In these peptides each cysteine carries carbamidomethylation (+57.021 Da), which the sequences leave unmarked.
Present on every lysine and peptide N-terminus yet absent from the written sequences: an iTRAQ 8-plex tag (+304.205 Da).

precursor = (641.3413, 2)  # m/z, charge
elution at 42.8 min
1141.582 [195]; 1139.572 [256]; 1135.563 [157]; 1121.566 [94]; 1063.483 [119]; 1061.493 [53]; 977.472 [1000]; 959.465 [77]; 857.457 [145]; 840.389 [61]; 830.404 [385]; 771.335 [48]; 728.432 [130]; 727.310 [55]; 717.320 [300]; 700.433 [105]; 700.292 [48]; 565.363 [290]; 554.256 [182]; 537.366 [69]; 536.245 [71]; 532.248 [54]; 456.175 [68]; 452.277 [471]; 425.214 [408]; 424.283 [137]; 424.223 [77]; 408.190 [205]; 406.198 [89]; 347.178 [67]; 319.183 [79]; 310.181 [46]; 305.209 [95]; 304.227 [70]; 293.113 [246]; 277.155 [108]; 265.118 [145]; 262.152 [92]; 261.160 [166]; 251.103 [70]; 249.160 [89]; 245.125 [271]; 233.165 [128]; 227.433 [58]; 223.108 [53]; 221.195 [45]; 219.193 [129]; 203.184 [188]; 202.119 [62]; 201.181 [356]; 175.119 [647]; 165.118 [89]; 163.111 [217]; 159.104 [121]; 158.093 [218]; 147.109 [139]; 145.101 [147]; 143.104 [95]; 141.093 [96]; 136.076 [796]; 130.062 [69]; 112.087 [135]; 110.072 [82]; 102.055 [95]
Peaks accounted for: y1 +R 175.119, y2 +S 262.152, y3 +Y 425.214, y4 +E 554.256, y5 +Y 717.320, y6 +L 830.404, b1 +F 452.277, b2 +L 565.363, b3 +Y 728.432, b4 +E 857.457, y1-NH3 158.093, y2-NH3 245.125, y3-NH3 408.190, y4-H2O 536.245, y5-NH3 700.292, a1 424.283, a2 537.366, a3 700.433, int(YS-CO) 223.108, int(LY-CO) 249.160, int(YS) 251.103, int(YE-CO) 265.118, int(LY) 277.155, int(YE) 293.113, int(LYE) 406.198, int(YEY) 456.175, immonium E 102.055, immonium R-NH3 112.087, immonium Y 136.076
First choice: FLYEYSR
Estimated probability: 99%
Not ruled out: none close
Theoretical neutral mass: 1280.6708 Da; Error: -2.1 ppm; Observed mass: 1280.668 Da

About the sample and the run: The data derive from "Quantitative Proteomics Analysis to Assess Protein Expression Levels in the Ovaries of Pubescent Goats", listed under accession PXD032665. Taxon: Capra hircus. Sample conditions: strain: Anhui white goat; material: ovary; itraq mix: prepubertal and pubertal ovaries. The peptides come from proteins digested with trypsin. Measured on Q Exactive HF.